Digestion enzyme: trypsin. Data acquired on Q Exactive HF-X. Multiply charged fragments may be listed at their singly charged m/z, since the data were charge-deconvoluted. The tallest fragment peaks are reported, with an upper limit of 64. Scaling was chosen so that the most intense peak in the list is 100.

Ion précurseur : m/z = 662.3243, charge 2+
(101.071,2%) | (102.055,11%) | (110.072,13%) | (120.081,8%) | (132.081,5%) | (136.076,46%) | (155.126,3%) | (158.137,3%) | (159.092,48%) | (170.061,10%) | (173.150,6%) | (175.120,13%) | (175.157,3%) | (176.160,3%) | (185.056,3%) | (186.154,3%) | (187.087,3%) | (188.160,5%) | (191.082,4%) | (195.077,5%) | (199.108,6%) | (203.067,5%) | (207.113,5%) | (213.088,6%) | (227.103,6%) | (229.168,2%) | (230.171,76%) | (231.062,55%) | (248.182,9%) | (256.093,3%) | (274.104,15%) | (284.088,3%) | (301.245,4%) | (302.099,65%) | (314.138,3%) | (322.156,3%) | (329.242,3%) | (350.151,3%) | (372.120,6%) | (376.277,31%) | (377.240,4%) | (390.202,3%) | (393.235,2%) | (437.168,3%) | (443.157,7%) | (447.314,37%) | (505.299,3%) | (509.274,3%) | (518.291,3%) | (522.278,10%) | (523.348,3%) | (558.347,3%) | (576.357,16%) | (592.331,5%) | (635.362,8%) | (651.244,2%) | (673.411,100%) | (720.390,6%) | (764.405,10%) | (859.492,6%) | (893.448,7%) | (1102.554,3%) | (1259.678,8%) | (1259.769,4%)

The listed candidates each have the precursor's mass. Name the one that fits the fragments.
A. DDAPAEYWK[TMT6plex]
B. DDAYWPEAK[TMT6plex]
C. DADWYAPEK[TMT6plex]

Answer: B (DDAYWPEAK[TMT6plex]). The b and y ions that match come to 3 for A, 8 for B and 4 for C.

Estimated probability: 99%
Interpreted peaks: y_1 at 376.277 | y_2 at 447.314 | y_3 at 576.357 | y_4 at 673.411 | y_5 at 859.492 | b_2 at 231.062 | b_3 at 302.099 | b_5 at 651.244 | y_3-H2O at 558.347 | b_3-H2O at 284.088 | a_2 at 203.067 | a_3 at 274.104 | internal PE-CO at 199.108 | internal PE at 227.103 | internal YW-CO at 322.156 | internal YW at 350.151 | immonium E at 102.055 | immonium Y at 136.076 | immonium W at 159.092 | intact tag at 230.171